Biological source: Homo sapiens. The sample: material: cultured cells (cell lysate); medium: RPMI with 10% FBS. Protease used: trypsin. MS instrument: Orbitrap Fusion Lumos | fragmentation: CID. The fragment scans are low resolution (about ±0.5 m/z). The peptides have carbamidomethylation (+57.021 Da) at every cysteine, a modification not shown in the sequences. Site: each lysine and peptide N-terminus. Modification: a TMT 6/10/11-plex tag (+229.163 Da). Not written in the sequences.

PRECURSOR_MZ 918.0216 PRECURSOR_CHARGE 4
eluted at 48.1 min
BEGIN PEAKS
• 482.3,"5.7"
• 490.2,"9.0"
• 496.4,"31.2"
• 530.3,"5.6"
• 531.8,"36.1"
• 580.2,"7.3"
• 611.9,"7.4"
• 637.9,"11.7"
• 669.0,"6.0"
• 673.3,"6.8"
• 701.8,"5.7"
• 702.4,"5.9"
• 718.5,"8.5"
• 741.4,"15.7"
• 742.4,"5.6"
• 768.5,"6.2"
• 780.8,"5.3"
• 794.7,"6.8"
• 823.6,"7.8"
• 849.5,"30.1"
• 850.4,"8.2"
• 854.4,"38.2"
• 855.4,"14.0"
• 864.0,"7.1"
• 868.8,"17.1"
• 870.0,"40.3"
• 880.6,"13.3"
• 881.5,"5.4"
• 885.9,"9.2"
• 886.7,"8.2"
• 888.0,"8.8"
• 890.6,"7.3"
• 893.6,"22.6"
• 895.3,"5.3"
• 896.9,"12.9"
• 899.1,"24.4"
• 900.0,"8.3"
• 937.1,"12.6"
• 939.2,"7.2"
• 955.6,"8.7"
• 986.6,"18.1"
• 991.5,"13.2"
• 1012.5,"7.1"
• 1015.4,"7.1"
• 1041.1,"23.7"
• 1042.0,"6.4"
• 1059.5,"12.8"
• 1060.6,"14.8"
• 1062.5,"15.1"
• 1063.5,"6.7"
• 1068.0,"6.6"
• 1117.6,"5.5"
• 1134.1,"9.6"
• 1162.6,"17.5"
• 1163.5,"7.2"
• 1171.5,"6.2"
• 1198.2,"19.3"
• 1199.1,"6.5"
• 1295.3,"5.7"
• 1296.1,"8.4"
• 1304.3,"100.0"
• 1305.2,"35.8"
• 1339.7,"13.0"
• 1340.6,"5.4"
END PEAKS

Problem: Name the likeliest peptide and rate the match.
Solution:
#1 LVEGILHAPDAGWGNLVYVVNYPKDNK	high

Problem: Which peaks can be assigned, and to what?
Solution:
* 490.2 = y2
* 1059.5 = y5
* 530.3 = y5++
* 611.9 = y6++
* 718.5 = y8++
* 849.5 = y10++
* 899.1 = y11++
* 955.6 = y12++
* 1012.5 = y13++
* 1041.1 = y14++
* 1134.1 = y15++
* 1162.6 = y16++
* 1198.2 = y17++
* 1304.3 = y19++
* 870.0 = y19+++
* 1339.7 = y20++
* 893.6 = y20+++
* 741.4 = b5
* 854.4 = b6
* 991.5 = b7
* 496.4 = b7++
* 1062.5 = b8
* 531.8 = b8++
* 580.2 = b9++
* 637.9 = b10++
* 673.3 = b11++
* 701.8 = b12++
* 880.6 = b15++
* 937.1 = b16++
* 986.6 = b17++
* 1068.0 = b18++
* 1117.6 = b19++
* 1060.6 = b25+++
* 742.4 = b5 iso1
* 855.4 = b6 iso1
* 1063.5 = b8 iso1

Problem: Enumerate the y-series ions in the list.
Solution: y2, y5, y6, y8, y10, y11, y12, y13, y14, y15, y16, y17, y19 and y20.